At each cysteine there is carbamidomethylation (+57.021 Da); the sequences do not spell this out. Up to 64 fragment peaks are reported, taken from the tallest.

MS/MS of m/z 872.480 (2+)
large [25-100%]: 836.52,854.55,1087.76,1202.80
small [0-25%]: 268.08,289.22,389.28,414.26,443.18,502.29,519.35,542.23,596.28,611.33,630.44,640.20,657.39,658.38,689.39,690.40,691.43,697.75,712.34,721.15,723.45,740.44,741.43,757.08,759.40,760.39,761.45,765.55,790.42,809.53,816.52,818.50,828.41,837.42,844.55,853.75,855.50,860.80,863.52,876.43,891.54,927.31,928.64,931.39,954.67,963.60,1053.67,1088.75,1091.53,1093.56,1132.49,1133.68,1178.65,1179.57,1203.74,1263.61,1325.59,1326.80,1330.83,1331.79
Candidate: TLAQQDPVTVTATLSAK [99%]
Molecular formula: C75H130N20O27
Theoretical neutral mass: 1742.9414 Da
Bond coverage: 9 of 16
Protein's organism: Cutibacterium granulosum
Precursor neutral mass: 1742.945 Da
Residues the ladder does not order: T1-L2, A3-Q4, P7-V8, T11-A12, L14-K17
Identified fragments:
b4 414.26
y5-NH3 502.29
y5 519.35
b5 542.23
b6 657.39
b6 iso1 658.38
y7 691.43
y15++ 765.55
y8 790.42
b8-NH3 836.52
b8-NH3 iso1 837.42
parent-H2O++ 863.52
y9 891.54
b9 954.67
b10 1053.67
y11 1087.76
y11 iso1 1088.75
y12 1202.80
y12 iso1 1203.74
b13 1326.80
y13 1330.83
y13 iso1 1331.79

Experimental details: The specimen is from Cutibacterium granulosum DSM 20700. Peptides were generated by digestion with trypsin. Instrument and fragmentation method: Orbitrap Fusion Lumos, CID. The fragment scans are low resolution (about ±0.5 m/z).